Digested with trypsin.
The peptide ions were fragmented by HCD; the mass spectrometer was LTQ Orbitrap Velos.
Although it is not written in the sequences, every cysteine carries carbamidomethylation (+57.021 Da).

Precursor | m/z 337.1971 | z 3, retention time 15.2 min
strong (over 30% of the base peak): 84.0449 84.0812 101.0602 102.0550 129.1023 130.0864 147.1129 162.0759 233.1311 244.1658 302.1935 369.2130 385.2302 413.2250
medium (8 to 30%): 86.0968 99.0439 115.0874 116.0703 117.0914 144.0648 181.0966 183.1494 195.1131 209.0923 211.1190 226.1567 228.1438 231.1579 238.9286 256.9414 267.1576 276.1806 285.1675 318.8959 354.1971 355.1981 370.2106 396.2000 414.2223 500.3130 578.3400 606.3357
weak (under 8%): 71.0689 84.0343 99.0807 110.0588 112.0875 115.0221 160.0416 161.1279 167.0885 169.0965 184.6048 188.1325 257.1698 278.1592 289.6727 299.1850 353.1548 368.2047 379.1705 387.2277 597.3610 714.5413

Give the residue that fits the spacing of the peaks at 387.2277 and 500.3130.
It works out to 113.0853, which fits leucine or isoleucine (L/I) (residue mass 113.0841).

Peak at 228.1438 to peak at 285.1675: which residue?
Taking the difference yields 57.0237, in agreement with glycine (G), residue mass 57.0215.

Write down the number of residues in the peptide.
The peptide is 9 residues long.

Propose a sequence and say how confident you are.
ARGQPLE[+14.0157]PK
Chance of being right: 90%
Lower-ranked matches: none close

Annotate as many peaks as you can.
147.1129 -> y1+; 244.1658 -> y2+; 387.2277 -> y3+; 500.3130 -> y4+; 597.3610 -> y5+; 299.1850 -> y5++; 228.1438 -> b2+; 285.1675 -> b3+; 413.2250 -> b4+; 129.1023 -> y1-H2O+; 130.0864 -> y1-NH3+; 226.1567 -> y2-H2O+; 369.2130 -> y3-H2O+; 211.1190 -> b2-NH3+; 267.1576 -> b3-H2O+; 396.2000 -> b4-NH3+; 606.3357 -> b6-NH3+; 257.1698 -> a3+; 385.2302 -> a4+; 84.0449 -> Q-NH3 immonium; 84.0812 -> K-NH3 immonium; 86.0968 -> L/I immonium; 112.0875 -> R-NH3 immonium

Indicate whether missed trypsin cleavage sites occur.
Missed after R2; count 1.

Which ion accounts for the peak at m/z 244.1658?
The annotation at m/z 244.1658 is y2+, which stands for the last 2 residues (PK), charge 1+.